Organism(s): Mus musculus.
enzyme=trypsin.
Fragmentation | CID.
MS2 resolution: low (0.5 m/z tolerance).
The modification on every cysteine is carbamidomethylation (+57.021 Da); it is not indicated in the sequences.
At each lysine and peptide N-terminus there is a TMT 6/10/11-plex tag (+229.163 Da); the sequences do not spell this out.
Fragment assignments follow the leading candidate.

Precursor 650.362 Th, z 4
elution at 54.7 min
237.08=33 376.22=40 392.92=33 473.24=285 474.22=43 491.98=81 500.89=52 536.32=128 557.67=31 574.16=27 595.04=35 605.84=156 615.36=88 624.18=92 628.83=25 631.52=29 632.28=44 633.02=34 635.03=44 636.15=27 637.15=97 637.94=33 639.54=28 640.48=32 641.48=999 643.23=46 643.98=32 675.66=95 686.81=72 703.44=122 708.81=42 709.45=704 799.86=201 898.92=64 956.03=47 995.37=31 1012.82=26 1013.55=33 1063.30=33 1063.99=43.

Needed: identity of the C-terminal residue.
K, that is, lysine.

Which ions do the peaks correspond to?
376.22: y(1) | 473.24: y(2) or b(2) | 500.89: y(7)^2 | 536.32: b(6)^2 | 574.16: y(3) | 686.81: b(9)^2 | 709.45: y(16)^3 | 799.86: b(11)^2 | 898.92: b(13)^2 | 956.03: b(14)^2

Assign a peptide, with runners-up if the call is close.
GWSGPKPGFPEPTNNTPK - confident

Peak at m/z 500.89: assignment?
The ion at m/z 500.89 is y(7)^2, corresponding to the last 7 residues (PTNNTPK), charge 2+.

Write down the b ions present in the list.
b6, b9, b11, b13 and b14.

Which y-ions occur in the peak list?
y1, y3, y7 and y16.

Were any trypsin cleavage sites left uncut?
Missed cleavages: none.